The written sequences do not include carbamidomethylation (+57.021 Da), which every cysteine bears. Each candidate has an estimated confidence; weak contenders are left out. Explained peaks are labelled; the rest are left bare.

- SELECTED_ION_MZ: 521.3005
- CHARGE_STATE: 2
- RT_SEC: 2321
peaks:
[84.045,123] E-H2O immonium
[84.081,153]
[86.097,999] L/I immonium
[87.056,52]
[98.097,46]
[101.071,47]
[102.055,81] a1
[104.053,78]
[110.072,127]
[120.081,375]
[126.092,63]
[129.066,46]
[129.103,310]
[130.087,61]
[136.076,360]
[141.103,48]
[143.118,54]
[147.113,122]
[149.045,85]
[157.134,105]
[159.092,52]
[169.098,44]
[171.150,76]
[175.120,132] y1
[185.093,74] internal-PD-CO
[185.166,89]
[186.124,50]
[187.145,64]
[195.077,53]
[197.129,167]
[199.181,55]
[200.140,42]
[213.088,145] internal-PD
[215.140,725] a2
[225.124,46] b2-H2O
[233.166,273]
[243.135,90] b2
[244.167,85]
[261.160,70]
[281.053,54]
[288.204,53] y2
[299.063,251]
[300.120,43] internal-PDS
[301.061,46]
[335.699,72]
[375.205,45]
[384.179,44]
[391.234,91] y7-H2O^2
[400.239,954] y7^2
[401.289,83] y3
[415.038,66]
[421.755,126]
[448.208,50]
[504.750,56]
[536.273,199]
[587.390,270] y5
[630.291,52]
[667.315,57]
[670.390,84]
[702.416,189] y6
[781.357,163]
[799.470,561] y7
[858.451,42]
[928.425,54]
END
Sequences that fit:
* EIPDSVILR: secure
Mods: none; Chemical formula: C46H80N12O15; Intensity explained: 50%; Bonds covered: 6 of 8; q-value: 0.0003; Order taken from the database: E1-I2, S5-V6

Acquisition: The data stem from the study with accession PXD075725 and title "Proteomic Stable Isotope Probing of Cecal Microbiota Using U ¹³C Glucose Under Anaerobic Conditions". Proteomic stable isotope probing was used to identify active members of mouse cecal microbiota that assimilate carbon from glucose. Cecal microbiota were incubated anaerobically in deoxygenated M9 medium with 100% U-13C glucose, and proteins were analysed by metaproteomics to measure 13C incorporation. Digest: trypsin. Which instrument and fragmentation? Orbitrap Fusion Lumos and HCD.